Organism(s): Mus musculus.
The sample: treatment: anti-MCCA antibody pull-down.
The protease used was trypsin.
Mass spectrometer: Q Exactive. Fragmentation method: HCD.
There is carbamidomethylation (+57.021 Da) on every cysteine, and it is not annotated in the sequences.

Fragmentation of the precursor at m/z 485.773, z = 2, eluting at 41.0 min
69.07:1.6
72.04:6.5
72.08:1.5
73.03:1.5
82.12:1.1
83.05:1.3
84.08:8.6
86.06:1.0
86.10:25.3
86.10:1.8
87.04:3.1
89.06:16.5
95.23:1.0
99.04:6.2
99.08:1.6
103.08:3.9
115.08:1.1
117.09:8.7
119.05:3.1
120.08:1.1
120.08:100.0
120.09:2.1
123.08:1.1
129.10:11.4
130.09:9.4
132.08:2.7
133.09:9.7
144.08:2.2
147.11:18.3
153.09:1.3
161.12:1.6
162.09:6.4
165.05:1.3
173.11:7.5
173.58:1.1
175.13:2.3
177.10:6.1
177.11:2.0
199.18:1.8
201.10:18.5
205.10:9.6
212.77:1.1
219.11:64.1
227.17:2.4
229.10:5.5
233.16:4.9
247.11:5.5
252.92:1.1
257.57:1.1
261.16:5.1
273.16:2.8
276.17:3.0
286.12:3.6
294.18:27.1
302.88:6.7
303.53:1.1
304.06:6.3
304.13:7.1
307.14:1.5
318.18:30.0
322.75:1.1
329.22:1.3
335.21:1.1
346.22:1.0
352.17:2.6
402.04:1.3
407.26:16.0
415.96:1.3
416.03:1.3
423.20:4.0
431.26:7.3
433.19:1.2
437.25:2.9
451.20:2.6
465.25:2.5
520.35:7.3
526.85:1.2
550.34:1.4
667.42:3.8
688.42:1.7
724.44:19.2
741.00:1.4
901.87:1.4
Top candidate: (ac)-GFGFILFK (fairly confident)
Chemical formula: C51H71N9O10; Theoretical neutral mass: 969.5324 Da; Share of listed intensity explained: 73%; Backbone bonds with an ion: 6 of 7; Source protein: Heterogeneous nuclear ribonucleoprotein A/B (Hnrnpab, Q99020); Position in protein: 117-124; Taxon: Mus musculus; Neutral mass: 969.531 Da
Fragment annotation: a1 at 72.04 | imm K-NH3 at 84.08 | imm L/I at 86.10 | imm F at 120.08 | y1-H2O at 129.10 | y1-NH3 at 130.09 | y1 at 147.11 | FG-CO internal at 177.10 | IL-CO internal at 199.18 | FG internal at 205.10 | a2 at 219.11 | IL internal at 227.17 | b2-H2O at 229.10 | FI-CO internal at 233.16 | b2 at 247.11 | FI internal at 261.16 | y2-H2O at 276.17 | b3-H2O at 286.12 | y2 at 294.18 | b3 at 304.13 | GFI internal at 318.18 | FGF internal at 352.17 | y3 at 407.26 | a4 at 423.20 | GFIL internal at 431.26 | b4-H2O at 433.19 | b4 at 451.20 | FGFI internal at 465.25 | y4 at 520.35 | y5 at 667.42 | y6 at 724.44